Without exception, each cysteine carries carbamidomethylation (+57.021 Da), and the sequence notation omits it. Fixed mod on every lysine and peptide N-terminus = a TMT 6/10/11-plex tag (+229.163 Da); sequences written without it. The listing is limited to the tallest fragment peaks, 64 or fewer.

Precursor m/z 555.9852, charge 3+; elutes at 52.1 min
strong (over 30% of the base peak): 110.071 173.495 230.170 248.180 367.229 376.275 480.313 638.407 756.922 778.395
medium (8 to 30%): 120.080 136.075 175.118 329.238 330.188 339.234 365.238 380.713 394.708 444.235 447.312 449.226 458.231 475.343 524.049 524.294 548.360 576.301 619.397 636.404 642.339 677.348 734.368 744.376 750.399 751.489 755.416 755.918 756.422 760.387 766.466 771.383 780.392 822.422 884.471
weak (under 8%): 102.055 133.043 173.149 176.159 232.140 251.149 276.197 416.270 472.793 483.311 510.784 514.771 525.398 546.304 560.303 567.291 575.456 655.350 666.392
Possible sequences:
1. VSCTTHLYVK, probability 0.99
Modified residues: only the fixed ones; Chemical formula: C69[13C]8H126N16[15N]2O20S; Bonds covered: 9 of 9; Measured neutral mass: 1664.934 Da
What each peak is: 376.275 y1, 475.343 y2, 638.407 y3, 751.489 y4, 329.238 b1, 416.270 b2, 576.301 b3, 677.348 b4, 778.395 b5, 458.231 b6++, 514.771 b7++, 760.387 b5-H2O, 449.226 b6-H2O++, 750.399 a5, 110.071 imm. H, 133.043 imm. C(cam), 136.075 imm. Y, 230.170 cleaved tag

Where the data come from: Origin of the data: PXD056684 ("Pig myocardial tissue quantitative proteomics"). Source organism: Sus scrofa domesticus. Proteolysis was carried out with trypsin. Instrument and fragmentation method: Orbitrap Fusion, HCD.